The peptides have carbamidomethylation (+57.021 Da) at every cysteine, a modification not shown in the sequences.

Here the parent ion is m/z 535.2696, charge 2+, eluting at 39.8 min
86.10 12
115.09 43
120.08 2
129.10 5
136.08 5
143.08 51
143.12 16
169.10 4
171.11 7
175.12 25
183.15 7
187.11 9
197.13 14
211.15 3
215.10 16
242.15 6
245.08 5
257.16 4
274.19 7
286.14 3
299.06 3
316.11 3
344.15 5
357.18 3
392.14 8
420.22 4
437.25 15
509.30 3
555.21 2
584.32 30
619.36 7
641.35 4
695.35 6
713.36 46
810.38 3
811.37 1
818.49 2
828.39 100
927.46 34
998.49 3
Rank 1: AAVDEFYVR (0.99)
Elemental formula: C49H72N12O15
Mass error: +0.6 ppm
Backbone bonds with an ion: 8 of 8
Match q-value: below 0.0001
Protein match: Group 1 truncated hemoglobin (glbN, Q0RMX2)
Location: 15-23
Order not shown by the fragments: none
Peak identities: 828.39 y6, 143.08 b2, 713.36 y5, 115.09 a2, 927.46 y7, 584.32 y4, 175.12 y1, 215.10 VD internal, 143.12 AV-CO internal, 437.25 y3, 187.11 VD-CO internal, 392.14 DEF internal, 171.11 AV internal, 274.19 y2, 242.15 b3, 695.35 y5-H2O, 245.08 DE internal, 136.08 immonium Y, 344.15 VDE internal, 420.22 y3-NH3, 257.16 y2-NH3, 810.38 y6-H2O, 357.18 b4, 286.14 AVD internal, 998.49 y8, 555.21 DEFY internal, 120.08 immonium F, 811.37 y6-NH3

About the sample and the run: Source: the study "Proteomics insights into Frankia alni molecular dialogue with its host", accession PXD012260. Origin (species): Frankia alni ACN14a. Recorded for this sample: strain: ACN14a. Proteins were proteolysed with trypsin. The mass spectrometer used for acquisition was Q Exactive.